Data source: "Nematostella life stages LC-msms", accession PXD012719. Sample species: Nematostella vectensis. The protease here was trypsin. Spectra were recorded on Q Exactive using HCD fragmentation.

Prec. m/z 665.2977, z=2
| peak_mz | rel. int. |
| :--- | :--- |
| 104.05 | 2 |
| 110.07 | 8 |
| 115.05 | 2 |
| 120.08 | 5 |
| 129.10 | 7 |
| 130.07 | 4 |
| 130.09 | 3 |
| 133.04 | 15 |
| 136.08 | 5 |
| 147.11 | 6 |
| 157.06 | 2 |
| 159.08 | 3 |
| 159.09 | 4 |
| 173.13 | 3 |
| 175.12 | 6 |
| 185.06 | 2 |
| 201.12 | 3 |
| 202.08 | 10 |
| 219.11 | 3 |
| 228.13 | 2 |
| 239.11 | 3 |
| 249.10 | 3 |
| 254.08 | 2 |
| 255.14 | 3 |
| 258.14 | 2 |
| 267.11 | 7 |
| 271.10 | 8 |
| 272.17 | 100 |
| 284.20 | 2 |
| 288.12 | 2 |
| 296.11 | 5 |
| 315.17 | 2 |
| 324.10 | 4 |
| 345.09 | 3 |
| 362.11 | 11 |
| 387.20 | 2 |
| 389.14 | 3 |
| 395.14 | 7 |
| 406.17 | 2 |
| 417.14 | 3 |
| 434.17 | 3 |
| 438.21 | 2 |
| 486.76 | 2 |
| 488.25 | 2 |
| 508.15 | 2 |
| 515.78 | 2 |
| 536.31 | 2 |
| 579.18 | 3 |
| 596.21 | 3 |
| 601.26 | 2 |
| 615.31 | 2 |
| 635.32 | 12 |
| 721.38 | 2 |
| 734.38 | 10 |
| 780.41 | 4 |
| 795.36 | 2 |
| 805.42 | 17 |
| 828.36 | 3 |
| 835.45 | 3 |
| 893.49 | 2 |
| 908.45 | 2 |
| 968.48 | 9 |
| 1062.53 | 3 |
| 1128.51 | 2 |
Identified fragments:
120.08: F immonium
133.04: C(cam) immonium
136.08: Y immonium
175.12: y1
185.06: b2-17
202.08: b2
255.14: y2-17
272.17: y2
296.11: internal C(+57.02)Y-28
324.10: internal C(+57.02)Y
345.09: b3-17
362.11: b3
387.20: y3
395.14: internal C(+57.02)YA
488.25: y4
508.15: b4-17
579.18: b5-17
596.21: b5
635.32: y5
734.38: y6
805.42: y7
968.48: y8
1128.51: y9
Best hit: SNC(+57.02)YAVFTDPR
Probability correct: 99%
Mods: carbamidomethylation on C3; Error: -0.8 ppm; Explained intensity: 65%; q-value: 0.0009; Source protein: phosphoenolpyruvate carboxykinase (GTP) (NEMVEDRAFT_v1g166171, A7S417); Position in protein: 69-79; Protein's organism: Nematostella vectensis; Stretches of unproven order: S1-N2